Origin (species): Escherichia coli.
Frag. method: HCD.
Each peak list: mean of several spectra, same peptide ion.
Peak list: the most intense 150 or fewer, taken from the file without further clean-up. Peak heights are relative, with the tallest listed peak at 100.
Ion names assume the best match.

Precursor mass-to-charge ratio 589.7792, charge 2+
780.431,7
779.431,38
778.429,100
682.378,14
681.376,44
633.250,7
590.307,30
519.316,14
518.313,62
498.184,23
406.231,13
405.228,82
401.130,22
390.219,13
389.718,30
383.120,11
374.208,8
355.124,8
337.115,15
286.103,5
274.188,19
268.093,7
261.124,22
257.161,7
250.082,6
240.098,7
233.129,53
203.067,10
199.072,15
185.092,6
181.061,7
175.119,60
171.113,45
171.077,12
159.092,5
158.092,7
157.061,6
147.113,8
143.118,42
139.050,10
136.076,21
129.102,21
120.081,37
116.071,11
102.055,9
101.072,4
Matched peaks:
| m/z | ion |
|---|---|
| 175.119 | y1 +R |
| 274.188 | y2 +V |
| 405.228 | y3 +M |
| 518.313 | y4 +I |
| 681.376 | y5 +Y |
| 778.429 | y6 +P |
| 389.718 | y6^2 |
| 199.072 | b2 +Q[Gln->pyro-Glu]S |
| 286.103 | b3 +S |
| 401.130 | b4 +D |
| 498.184 | b5 +P |
| 158.092 | y1-17 |
| 257.161 | y2-17 |
| 181.061 | b2-18 |
| 268.093 | b3-18 |
| 383.120 | b4-18 |
| 171.077 | a2 |
| 203.067 | SD internal |
| 233.129 | PY-28 internal |
| 261.124 | PY internal |
| 374.208 | PYI internal |
| 136.076 | immonium Y |
| 390.219 | y6^2 M+1 |
| 406.231 | y3 M+1 |
| 519.316 | y4 M+1 |
| 682.378 | y5 M+1 |
| 779.431 | y6 M+1 |
| 780.431 | y6 M+2 |
Peptide matches:
1. Q[Gln->pyro-Glu]SSDPYIMVR: 99%
Mods: cyclisation to pyroglutamate on Q1 | Calculated monoisotopic mass: 1177.5438 Da | Order not shown by the fragments: Q1-S2